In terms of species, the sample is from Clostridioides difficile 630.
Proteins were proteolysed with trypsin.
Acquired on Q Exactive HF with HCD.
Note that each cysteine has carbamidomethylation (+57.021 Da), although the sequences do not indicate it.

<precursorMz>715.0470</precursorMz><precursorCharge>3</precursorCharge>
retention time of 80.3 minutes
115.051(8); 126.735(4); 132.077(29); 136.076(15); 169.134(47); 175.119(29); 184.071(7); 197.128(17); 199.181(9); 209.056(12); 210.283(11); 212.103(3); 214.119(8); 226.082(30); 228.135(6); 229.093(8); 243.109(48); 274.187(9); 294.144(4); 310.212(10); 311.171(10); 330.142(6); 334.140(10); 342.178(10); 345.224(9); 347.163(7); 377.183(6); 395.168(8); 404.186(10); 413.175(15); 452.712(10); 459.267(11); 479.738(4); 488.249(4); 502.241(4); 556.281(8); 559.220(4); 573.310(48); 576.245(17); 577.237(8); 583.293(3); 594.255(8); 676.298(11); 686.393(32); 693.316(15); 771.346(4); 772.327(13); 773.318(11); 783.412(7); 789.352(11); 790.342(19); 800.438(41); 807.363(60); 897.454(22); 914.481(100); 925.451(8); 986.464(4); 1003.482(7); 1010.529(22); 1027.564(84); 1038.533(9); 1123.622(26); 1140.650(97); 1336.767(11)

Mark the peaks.
136.076 immonium Y | 169.134 internal PV-CO | 175.119 y1+ | 197.128 internal PV | 212.103 internal NP | 214.119 internal VN | 226.082 b2-NH3+ | 228.135 internal LN | 229.093 internal NN | 243.109 b2+ | 274.187 y2+ | 310.212 internal PVI | 311.171 internal VNP | 330.142 b3+ | 342.178 internal LNN | 345.224 y3+ | 377.183 internal YVN | 413.175 b4-H2O+ | 459.267 y4+ | 556.281 y5-NH3+ | 573.310 y5+ | 576.245 b5-H2O+ | 594.255 b5+ | 676.298 b6-NH3+ | 686.393 y6+ | 693.316 b6+ | 783.412 y7-NH3+ | 789.352 b7-H2O+ | 790.342 b7-NH3+ | 800.438 y7+ | 807.363 b7+ | 897.454 y8-NH3+ | 914.481 y8+ | 986.464 b9-NH3+ | 1003.482 b9+ | 1010.529 y9-NH3+ | 1027.564 y9+ | 1123.622 y10-NH3+ | 1140.650 y10+ | 1336.767 y12+

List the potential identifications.
NQSTYVNPVILNNINNAVR
Estimated confidence: 99%

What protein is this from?
DUF3298 domain-containing protein (CD630_35800, Q181I4), residues 43 to 61.

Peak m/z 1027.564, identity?
m/z: 1027.564 | Ion: y9+ | Description: the last 9 residues (LNNINNAVR), charge 1+

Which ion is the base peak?
Identity of m/z 914.481: y8+ - the last 8 residues (NNINNAVR), charge 1+.

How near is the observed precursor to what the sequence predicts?
The theoretical m/z is 715.0467, which gives an error of +0.5 ppm.